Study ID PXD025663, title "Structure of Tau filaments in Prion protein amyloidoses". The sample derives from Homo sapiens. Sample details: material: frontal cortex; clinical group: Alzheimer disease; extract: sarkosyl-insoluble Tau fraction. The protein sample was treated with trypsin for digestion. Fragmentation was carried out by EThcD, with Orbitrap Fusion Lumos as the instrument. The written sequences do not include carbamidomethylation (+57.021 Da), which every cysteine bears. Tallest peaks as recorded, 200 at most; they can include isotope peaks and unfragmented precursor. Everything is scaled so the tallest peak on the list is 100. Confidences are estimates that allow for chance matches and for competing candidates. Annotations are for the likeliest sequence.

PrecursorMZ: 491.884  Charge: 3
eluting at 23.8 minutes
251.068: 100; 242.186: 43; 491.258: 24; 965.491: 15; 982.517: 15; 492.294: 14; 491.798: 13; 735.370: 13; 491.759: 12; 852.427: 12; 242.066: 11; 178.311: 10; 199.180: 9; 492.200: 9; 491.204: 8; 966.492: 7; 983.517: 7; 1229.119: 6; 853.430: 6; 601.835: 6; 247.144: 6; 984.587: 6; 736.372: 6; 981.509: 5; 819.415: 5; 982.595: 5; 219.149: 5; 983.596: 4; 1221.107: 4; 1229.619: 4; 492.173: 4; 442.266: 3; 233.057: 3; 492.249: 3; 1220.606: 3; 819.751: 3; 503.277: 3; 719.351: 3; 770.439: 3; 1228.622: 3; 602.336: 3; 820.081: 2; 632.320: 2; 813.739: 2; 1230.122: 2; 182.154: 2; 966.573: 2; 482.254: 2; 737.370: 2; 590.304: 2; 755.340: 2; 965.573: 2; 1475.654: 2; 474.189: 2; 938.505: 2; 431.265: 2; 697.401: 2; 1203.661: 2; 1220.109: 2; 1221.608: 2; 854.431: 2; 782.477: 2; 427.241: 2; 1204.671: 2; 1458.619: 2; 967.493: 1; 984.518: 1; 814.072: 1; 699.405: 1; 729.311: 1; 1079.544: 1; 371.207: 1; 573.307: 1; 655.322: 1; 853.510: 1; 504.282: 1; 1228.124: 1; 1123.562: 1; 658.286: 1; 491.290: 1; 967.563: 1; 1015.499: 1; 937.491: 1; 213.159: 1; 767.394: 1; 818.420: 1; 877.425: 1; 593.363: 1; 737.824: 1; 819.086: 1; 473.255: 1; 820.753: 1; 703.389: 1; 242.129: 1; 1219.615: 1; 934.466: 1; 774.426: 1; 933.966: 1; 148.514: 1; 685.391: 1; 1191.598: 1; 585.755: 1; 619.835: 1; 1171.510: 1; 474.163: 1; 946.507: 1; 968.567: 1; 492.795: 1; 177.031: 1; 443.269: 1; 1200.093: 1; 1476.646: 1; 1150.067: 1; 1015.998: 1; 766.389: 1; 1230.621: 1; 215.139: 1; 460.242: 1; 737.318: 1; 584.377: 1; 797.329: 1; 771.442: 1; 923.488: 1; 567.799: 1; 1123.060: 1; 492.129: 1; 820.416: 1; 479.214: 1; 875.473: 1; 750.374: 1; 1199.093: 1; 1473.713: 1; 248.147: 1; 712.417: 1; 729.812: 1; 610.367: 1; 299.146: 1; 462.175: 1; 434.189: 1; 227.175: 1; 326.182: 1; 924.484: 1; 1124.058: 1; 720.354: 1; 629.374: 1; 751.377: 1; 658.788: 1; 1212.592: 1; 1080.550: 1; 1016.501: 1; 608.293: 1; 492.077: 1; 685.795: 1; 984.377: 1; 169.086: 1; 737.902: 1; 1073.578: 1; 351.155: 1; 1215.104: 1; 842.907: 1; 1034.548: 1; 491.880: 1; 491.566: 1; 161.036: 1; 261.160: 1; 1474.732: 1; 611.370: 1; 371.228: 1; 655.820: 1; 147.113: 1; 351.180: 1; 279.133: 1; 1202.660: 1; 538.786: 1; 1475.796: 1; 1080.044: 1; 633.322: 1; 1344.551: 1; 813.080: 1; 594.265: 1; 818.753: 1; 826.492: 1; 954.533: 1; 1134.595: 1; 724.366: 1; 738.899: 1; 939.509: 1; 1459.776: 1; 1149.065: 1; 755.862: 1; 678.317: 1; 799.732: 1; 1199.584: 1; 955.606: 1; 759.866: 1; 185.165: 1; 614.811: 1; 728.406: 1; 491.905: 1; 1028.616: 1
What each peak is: 147.11 y1; 658.29 y10++; 678.32 z5; 585.76 z9++; 685.80 z11++; 434.19 c4; 797.33 c7; 1344.55 c11; 1171.51 z9+H; 491.88 precursor+++; 737.32 precursor++; 658.79 y10++ M+1; 737.82 precursor++ M+1
Suggested sequence: SAEEAYEEMMRK
Posterior probability: 60%